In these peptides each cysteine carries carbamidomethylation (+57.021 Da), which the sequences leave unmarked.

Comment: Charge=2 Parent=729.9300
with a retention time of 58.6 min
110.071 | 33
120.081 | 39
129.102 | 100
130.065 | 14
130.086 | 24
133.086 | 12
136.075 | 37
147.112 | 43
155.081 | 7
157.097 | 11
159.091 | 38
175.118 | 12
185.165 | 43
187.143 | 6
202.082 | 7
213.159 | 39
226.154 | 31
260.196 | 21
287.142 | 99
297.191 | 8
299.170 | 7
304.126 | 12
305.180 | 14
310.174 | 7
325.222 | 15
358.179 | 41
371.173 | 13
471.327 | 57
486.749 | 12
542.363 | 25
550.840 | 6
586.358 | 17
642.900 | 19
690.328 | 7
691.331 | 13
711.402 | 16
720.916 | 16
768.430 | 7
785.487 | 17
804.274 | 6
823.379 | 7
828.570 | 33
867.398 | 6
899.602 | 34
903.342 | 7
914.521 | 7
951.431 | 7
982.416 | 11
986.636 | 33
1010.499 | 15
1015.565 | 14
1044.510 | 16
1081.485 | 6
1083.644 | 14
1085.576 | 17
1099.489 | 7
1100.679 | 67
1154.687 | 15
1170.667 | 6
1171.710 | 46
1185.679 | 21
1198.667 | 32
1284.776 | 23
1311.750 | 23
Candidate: [Carbamyl]-MLANSASVRILIK, 0.90
Calculated monoisotopic mass: 1457.8388 Da
Intensity explained: 35%
Cleavages seen: 8 of 12
Measured neutral mass: 1457.845 Da
Stretches of unproven order: S7-L11
Fragment annotation: 147.11 (y1), 260.20 (y2), 828.57 (y7), 899.60 (y8), 986.64 (y9), 1100.68 (y10), 550.84 (y10^2+), 1171.71 (y11), 586.36 (y11^2+), 642.90 (y12^2+), 129.10 (y1-H2O), 130.09 (y1-NH3), 1083.64 (y10-NH3), 1154.69 (y11-NH3), 720.92 (parent-H2O^2+), 299.17 (internal LAN)

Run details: The sample originates from Homo sapiens. Digested with trypsin. Fragmented by HCD.